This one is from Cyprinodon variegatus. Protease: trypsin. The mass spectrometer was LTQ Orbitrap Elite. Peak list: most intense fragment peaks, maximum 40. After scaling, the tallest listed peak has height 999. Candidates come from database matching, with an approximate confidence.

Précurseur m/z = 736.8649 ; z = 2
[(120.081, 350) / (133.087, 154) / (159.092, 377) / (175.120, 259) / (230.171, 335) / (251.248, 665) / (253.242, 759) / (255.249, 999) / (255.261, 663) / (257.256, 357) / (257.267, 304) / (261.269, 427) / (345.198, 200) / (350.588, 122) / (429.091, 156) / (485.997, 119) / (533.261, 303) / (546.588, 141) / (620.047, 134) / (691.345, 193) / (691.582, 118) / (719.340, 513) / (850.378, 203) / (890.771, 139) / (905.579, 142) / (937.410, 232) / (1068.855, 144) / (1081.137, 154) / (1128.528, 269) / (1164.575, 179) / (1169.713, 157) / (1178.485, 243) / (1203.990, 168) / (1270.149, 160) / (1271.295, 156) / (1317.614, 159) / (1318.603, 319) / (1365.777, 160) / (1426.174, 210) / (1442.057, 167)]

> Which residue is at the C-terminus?
Arginine (R)

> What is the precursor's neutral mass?
In daltons, 1471.715, from (m/z − 1.00728) × 2.

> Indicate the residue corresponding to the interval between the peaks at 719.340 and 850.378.
A gap of 131.038 fits methionine (M), residue mass 131.040.

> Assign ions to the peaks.
ion	m/z
y1	175.120
y9	1128.528
b1	345.198
b3	533.261
b4	719.340
b5	850.378
b6	937.410
a4	691.345
immonium F	120.081
immonium W	159.092
tag ion	230.171

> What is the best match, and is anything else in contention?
{"(tmt)-DGMWMSFLTR": "confident"}

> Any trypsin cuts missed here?
No site was missed.

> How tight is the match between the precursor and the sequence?
The m/z should be 736.8650 in theory, so the error is -0.2 ppm.

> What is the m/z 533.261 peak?
That's b3 at m/z 533.261, in other words the first 3 residues (DGM), charge 1+.

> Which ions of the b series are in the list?
b1, b3, b4, b5 and b6.